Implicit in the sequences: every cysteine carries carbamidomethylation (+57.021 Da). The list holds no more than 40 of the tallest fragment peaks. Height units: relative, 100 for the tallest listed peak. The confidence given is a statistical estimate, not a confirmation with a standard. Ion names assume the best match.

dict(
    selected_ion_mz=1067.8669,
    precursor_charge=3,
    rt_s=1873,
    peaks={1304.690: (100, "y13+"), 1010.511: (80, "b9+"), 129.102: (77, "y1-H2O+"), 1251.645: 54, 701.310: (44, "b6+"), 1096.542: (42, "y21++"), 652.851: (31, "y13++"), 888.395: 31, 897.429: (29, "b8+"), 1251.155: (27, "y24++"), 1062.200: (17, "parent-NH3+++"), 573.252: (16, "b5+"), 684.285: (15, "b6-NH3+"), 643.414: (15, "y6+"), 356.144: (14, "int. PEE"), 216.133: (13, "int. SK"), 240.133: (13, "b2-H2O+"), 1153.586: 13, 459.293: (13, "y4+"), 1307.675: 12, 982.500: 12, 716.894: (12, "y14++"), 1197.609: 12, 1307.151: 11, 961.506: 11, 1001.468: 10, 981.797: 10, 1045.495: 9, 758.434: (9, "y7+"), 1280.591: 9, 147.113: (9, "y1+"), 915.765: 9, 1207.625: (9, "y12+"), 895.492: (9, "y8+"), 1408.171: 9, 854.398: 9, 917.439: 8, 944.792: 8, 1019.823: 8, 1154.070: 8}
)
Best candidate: KEGEEQPVLPEETESSKPGPSAHDLAAQLK [90%]
Precursor error: -1.5 ppm
Protein: E3 ubiquitin-protein ligase UBR5 (UBR5, O95071)
Position in protein: 2120-2149

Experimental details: Sample organism: Homo sapiens. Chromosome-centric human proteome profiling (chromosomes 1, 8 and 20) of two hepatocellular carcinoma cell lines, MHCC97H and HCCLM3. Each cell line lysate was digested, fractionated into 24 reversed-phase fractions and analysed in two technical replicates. Experimental condition: run type: fraction series; strain: MHCC97H; material: cells; health: hepatocellular carcinoma; method: Q Exactive, data-dependent LC-MS/MS. MS/MS fragmentation: HCD.